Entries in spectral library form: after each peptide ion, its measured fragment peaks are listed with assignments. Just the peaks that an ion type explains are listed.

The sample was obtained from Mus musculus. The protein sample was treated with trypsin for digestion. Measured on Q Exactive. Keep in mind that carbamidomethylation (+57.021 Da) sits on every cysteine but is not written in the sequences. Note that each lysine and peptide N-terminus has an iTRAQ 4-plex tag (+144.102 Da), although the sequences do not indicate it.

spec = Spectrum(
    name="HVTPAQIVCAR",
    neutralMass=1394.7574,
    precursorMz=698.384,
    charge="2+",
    productMz=[110.071, 145.109, 175.119, 246.156, 254.174, 282.168, 297.155, 381.236, 389.159, 398.203, 410.239, 464.275, 482.285, 505.255, 509.308, 618.338, 746.399, 778.434, 817.435, 897.459, 914.487, 1015.535, 1114.603],
    intensity=[14, 42, 36, 10, 9, 40, 53, 16, 11, 12, 25, 13, 7, 10, 9, 7, 7, 7, 8, 8, 100, 55, 69],
    assignment=["immonium H", "cleaved tag", "y(1)", "y(2)", "a(1)", "b(1)", "internal-PAQ", "b(2)", "y(3)-NH3", "internal-TPAQ", "internal-PAQI", "b(3)-H2O", "b(3)", "y(4)", "internal-PAQIV", "y(5)", "y(6)", "b(6)", "y(7)", "y(8)-NH3", "y(8)", "y(9)", "y(10)"]
)
How sure: very strong, 99%

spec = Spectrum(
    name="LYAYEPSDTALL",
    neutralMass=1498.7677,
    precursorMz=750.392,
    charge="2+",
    productMz=[102.055, 136.076, 145.108, 157.097, 167.081, 185.092, 199.071, 217.081, 230.197, 245.186, 258.194, 282.108, 300.119, 401.166, 421.256, 464.298, 472.201, 492.294, 627.363, 655.358, 756.405, 784.400, 1083.510, 1166.551],
    intensity=[3, 8, 7, 3, 3, 7, 6, 3, 3, 10, 12, 9, 17, 6, 15, 6, 4, 58, 14, 38, 10, 100, 7, 4],
    assignment=["immonium E", "immonium Y", "cleaved tag", "internal-PS-CO", "internal-PS-H2O", "internal-PS", "internal-DT-H2O", "internal-DT", "a(1)", "y(2)", "b(1)", "internal-PSD-H2O", "internal-PSD", "internal-PSDT", "b(2)", "a(3)", "internal-PSDTA", "b(3)", "a(4)", "b(4)", "a(5)", "b(5)", "b(8)", "b(9)-H2O"]
)
How sure: very strong, 99%

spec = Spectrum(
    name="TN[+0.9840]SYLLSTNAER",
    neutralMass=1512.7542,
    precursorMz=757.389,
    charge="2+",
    productMz=[136.076, 145.108, 158.092, 175.119, 218.161, 246.157, 361.184, 583.284, 611.278, 677.323, 724.365, 790.404, 903.490, 1066.557, 1153.584, 1268.616],
    intensity=[23, 55, 15, 100, 25, 28, 46, 10, 13, 17, 19, 17, 13, 11, 82, 31],
    assignment=["immonium Y", "cleaved tag", "y(1)-NH3", "y(1)", "a(1)", "b(1)", "b(2)", "a(4)", "b(4)", "y(6)", "b(5)", "y(7)", "y(8)", "y(9)", "y(10)", "y(11)"]
)
How sure: strong, 90%

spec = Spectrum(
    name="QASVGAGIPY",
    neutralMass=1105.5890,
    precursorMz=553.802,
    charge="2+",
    productMz=[136.076, 145.109, 273.168, 279.134, 344.205, 403.243, 413.227, 431.237, 502.311, 512.294, 530.305, 587.327, 630.370, 658.365, 715.386, 800.478, 828.472],
    intensity=[30, 25, 15, 100, 7, 4, 12, 19, 6, 16, 12, 21, 4, 23, 56, 5, 4],
    assignment=["immonium Y", "cleaved tag", "b(1)", "y(2)", "b(2)", "a(3)", "b(3)-H2O", "b(3)", "a(4)", "b(4)-H2O", "b(4)", "b(5)", "a(6)", "b(6)", "b(7)", "a(8)", "b(8)"]
)
How sure: very strong, 99%